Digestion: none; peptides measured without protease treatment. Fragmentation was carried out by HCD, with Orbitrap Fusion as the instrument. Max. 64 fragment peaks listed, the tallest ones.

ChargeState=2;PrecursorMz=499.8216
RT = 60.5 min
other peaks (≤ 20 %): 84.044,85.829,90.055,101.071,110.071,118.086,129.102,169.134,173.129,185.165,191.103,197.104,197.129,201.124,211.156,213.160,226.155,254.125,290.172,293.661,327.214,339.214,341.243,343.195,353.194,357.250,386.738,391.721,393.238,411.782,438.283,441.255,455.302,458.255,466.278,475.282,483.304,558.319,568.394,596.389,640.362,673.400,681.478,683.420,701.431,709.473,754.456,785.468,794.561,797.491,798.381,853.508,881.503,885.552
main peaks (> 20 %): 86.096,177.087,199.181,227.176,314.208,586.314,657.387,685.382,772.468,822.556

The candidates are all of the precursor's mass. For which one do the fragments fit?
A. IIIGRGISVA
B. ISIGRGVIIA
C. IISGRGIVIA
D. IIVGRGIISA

Candidate D, IIVGRGIISA. For the b and y ions, the match counts are 6 for A, 6 for B, 7 for C and 13 for D.

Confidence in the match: near certain, 99%
Fragment assignments: 90.055 = y1+, 177.087 = y2+, 290.172 = y3+, 673.400 = y7+, 772.468 = y8+, 386.738 = y8++, 885.552 = y9+, 227.176 = b2+, 596.389 = b6+, 709.473 = b7+, 822.556 = b8+, 411.782 = b8++, 455.302 = b9++, 754.456 = y8-H2O+, 199.181 = a2+, 568.394 = a6+, 681.478 = a7+, 794.561 = a8+, 173.129 = internal-IS-CO, 185.165 = internal-IV-CO, 201.124 = internal-IS, 213.160 = internal-IV, 314.208 = internal-IIS, 327.214 = internal-RGI, 86.096 = imm. L/I